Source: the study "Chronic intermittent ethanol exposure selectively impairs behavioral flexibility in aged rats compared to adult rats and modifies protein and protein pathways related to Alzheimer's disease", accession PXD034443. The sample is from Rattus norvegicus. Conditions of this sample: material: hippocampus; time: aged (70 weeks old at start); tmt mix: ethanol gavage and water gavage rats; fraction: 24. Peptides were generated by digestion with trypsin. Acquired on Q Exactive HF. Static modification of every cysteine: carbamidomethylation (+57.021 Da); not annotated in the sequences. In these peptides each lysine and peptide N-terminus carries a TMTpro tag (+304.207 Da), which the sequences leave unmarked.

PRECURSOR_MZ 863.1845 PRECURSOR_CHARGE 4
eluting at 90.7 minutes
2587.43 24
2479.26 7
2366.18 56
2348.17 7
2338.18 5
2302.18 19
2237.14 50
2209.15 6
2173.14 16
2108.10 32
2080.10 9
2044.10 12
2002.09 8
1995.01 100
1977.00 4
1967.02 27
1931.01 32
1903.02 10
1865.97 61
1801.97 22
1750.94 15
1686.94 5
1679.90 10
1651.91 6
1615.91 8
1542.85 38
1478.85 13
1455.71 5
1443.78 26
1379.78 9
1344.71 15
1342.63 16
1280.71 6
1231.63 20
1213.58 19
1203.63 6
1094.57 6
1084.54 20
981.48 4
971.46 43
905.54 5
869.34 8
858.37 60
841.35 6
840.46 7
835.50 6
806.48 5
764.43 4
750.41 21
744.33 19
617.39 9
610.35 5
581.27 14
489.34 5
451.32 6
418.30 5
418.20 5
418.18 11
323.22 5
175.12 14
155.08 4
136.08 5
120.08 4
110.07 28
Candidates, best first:
1) LAQM[Oxidation]CGLHIVVHADELEELINYYQDR, very high, 99%
Mods: oxidation on M4 | Calculated monoisotopic mass: 3448.7080 Da | Precursor mass error: +0.3 ppm | Bonds covered: 23 of 25 | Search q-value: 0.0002 | From protein: Clathrin heavy chain 1 (Cltc, P11442) | Protein positions: 1268-1293
Peaks accounted for:
2587.43 24 unassigned
2479.26 7 b19
2366.18 56 b18
2348.17 7 b18-H2O
2338.18 5 a18
2302.18 19 b18-CH4SO
2237.14 50 b17
2209.15 6 a17
2173.14 16 b17-CH4SO
2108.10 32 b16
2080.10 9 a16
2044.10 12 b16-CH4SO
2002.09 8 unassigned
1995.01 100 b15
1977.00 4 b15-H2O
1967.02 27 a15
1931.01 32 b15-CH4SO
1903.02 10 unassigned
1865.97 61 b14
1801.97 22 b14-CH4SO
1750.94 15 b13
1686.94 5 b13-CH4SO
1679.90 10 b12
1651.91 6 a12
1615.91 8 b12-CH4SO
1542.85 38 b11
1478.85 13 b11-CH4SO
1455.71 5 y11
1443.78 26 b10
1379.78 9 b10-CH4SO
1344.71 15 b9
1342.63 16 y10
1280.71 6 b9-CH4SO
1231.63 20 b8
1213.58 19 y9
1203.63 6 a8
1094.57 6 b7
1084.54 20 y8
981.48 4 b6
971.46 43 y7
905.54 5 unassigned
869.34 8 unassigned
858.37 60 y6
841.35 6 y6-NH3
840.46 7 b12²⁺
835.50 6 unassigned
806.48 5 unassigned
764.43 4 b4
750.41 21 unassigned
744.33 19 y5
617.39 9 b3
610.35 5 unassigned
581.27 14 y4
489.34 5 b2
451.32 6 unassigned
418.30 5 b1
418.20 5 y3
418.18 11 unassigned
323.22 5 unassigned
175.12 14 y1
155.08 4 unassigned
136.08 5 immonium Y
120.08 4 unassigned
110.07 28 immonium H